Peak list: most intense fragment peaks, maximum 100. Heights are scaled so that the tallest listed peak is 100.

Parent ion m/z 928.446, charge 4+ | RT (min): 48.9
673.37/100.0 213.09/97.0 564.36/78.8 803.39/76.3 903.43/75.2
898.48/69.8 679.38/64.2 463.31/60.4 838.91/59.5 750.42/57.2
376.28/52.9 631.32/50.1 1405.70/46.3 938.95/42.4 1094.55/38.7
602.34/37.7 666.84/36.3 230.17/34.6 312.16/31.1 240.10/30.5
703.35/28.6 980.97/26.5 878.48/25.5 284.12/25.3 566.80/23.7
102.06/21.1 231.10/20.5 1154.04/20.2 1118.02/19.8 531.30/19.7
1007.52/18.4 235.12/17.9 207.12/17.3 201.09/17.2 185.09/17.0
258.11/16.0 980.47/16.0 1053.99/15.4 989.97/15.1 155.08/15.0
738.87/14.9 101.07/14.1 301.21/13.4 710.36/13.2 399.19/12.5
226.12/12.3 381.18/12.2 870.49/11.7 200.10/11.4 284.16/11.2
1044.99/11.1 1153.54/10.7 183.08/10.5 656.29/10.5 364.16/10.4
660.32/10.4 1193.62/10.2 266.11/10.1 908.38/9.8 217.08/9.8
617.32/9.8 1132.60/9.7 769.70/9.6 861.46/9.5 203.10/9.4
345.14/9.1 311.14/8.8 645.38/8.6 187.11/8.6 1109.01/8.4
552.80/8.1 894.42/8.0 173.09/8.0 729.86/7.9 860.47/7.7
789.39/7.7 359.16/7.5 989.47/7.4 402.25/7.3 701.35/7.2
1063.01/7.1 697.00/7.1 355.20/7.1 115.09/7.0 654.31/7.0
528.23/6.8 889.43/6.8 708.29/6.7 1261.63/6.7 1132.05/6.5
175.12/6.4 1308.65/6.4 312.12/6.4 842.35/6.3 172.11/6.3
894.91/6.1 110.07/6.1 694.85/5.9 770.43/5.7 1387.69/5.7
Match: [TMT6plex]-ATEAAPQPHEASGEAEATEQAPDVSEQADTSK[TMT6plex] (99%)
Calculated monoisotopic mass: 3709.7597 Da | Cleavages seen: 30 of 31 | From protein: Cell cycle and apoptosis regulator protein 2 (Ccar2, Q8VDP4) | Taxon: Mus musculus
Peak annotations: 673.37 is b5; 213.09 is internal-PD; 564.36 is y3; 803.39 is b14²⁺; 903.43 is b16²⁺; 898.48 is b7; 679.38 is y4; 463.31 is y2; 838.91 is b15²⁺; 750.42 is y5; 376.28 is y1; 631.32 is b10²⁺; 1405.70 is y11; 938.95 is b17²⁺; 1094.55 is y8; 602.34 is b4; 666.84 is b11²⁺; 230.17 is cleaved tag; 312.16 is internal-PDV; 240.10 is internal-EQ-H2O; 703.35 is y11²⁺; 980.97 is b18-H2O²⁺ 13C; 878.48 is y6; 284.12 is internal-APD; 566.80 is b9²⁺; 102.06 is immonium E; 231.10 is internal-TE; 1154.04 is b21²⁺ 13C; 1118.02 is b20²⁺; 531.30 is b3; 1007.52 is y7; 235.12 is internal-PH; 207.12 is internal-PH-CO; 201.09 is internal-EA; 185.09 is internal-PD-CO; 258.11 is internal-EQ; 980.47 is b18-H2O²⁺; 1053.99 is b19²⁺; 989.97 is b18²⁺ 13C; 155.08 is internal-AT-H2O; 738.87 is b13²⁺; 101.07 is immonium Q; 301.21 is b1; 710.36 is b12²⁺; 399.19 is internal-PDVS; 226.12 is internal-PQ; 870.49 is a7; 200.10 is internal-QA; 1044.99 is b19-H2O²⁺; 1153.54 is b21²⁺; 183.08 is internal-EA-H2O; 656.29 is internal-PDVSEQ; 364.16 is internal-PHE; 1193.62 is y9; 217.08 is internal-SE; 1132.60 is b9; 861.46 is y6-NH3; 203.10 is internal-TE-CO; 345.14 is internal-SEQ; 645.38 is a5; 187.11 is internal-VS; 1109.01 is b20-H2O²⁺; 894.42 is b16-H2O²⁺; 173.09 is internal-AT; 729.86 is b13-H2O²⁺; 860.47 is y6-H2O; 359.16 is internal-TEQ; 989.47 is b18²⁺; 402.25 is b2; 701.35 is b12-H2O²⁺; 528.23 is internal-PDVSE; 1261.63 is b10; 1308.65 is y10; 172.11 is internal-QA-CO; 894.91 is b16-NH3²⁺; 110.07 is immonium H; 694.85 is y11-NH3²⁺; 770.43 is b6; 1387.69 is y11-H2O

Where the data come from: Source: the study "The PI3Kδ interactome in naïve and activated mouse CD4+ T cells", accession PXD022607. The sample was prepared from Mus musculus. Recorded for this sample: material: CD4+ T cell blasts; extract: streptavidin affinity purification; mixed: p110δ-AviTag vs control pull-down, unstimulated vs TCR-stimulated. The proteins were cleaved with trypsin. Fragmentation by HCD; spectra measured on Q Exactive Plus.